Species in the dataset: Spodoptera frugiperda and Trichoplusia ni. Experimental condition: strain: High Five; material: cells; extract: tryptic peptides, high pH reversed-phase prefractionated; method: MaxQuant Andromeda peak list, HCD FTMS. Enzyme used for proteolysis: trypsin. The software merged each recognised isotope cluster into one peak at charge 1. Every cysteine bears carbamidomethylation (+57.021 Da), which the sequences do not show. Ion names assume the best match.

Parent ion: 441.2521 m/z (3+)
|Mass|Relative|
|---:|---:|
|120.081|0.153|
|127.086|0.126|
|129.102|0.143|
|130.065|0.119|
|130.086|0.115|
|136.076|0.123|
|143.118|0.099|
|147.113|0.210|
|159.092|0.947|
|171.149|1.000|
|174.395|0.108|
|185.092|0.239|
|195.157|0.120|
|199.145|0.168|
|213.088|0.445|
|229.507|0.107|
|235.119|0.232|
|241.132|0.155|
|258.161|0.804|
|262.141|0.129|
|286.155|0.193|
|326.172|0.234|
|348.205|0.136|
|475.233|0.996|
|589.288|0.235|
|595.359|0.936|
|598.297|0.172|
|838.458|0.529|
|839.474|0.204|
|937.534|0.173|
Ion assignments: y1 +K at 147.113; y5 at 595.359; y7 +GW at 838.458; y8 +V at 937.534; b2 +VV at 199.145; y1-H2O at 129.102; y1-NH3 at 130.086; a2 at 171.149; int(PH) at 235.119; int(VW-CO) at 258.161; int(VW) at 286.155; int(PHL) at 348.205; W immonium at 159.092
Candidates:
#1 VVWVGWPHLTK	confident
Modified residues: none | Molecular formula: C66H96N16O13 | Calculated mass: 1320.7343 Da | Precursor error: +0.1 ppm | Intensity explained: 60% | From protein: 5'-3' exoribonuclease 1 (LOC113502334, A0A7E5WHN5) | Protein positions: 718-728 | Species: Trichoplusia ni | Measured neutral mass: 1320.734 Da | Residues the ladder does not order: G5-W6, P7-T10